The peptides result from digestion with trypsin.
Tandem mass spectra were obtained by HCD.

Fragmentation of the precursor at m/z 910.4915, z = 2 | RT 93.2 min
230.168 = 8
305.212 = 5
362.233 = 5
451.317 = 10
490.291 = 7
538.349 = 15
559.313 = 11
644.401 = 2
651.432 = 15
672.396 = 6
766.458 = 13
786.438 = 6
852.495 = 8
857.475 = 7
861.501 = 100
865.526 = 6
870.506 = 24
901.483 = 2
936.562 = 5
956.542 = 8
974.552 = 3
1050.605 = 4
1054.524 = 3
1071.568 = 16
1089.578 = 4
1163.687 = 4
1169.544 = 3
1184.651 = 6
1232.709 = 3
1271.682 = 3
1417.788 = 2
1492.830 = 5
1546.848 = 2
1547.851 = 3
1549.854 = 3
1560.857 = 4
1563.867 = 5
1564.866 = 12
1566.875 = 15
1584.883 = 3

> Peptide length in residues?
Residue count: 11.

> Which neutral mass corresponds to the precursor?
Applying (m/z − 1.00728) × 2 yields 1818.968 Da.

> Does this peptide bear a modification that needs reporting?
Yes. The peptide carries the following: a TMTpro tag on the N-terminus, phosphorylation on S3 and a TMTpro tag on K11.

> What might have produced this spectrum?
(+304.21)-GQS(+79.97)LNAVDISK(+304.21), probability 0.99

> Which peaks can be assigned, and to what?
451.317 (y1+ +K(+304.21)), 538.349 (y2+ +S), 651.432 (y3+ +I), 766.458 (y4+ +D), 865.526 (y5+ +V), 936.562 (y6+ +A), 1050.605 (y7+ +N), 1163.687 (y8+ +L), 362.233 (b1+ +(+304.21)-G), 490.291 (b2+ +Q), 1054.524 (b7+), 1169.544 (b8+ +D), 1232.709 (y9-H3PO4+), 559.313 (b3-H3PO4+), 672.396 (b4-H3PO4+), 786.438 (b5-H3PO4+), 857.475 (b6-H3PO4+), 956.542 (b7-H3PO4+), 1071.568 (b8-H3PO4+), 1184.651 (b9-H3PO4+), 1271.682 (b10-H3PO4+), 861.501 (precursor-H3PO4++), 901.483 (precursor-H2O++), 305.212 (tag ion)

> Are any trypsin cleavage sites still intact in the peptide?
The peptide contains none.

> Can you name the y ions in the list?
y1, y2, y3, y4, y5, y6, y7 and y8.

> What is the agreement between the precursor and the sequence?
Against the calculated m/z of 910.4942, the error is -2.9 ppm.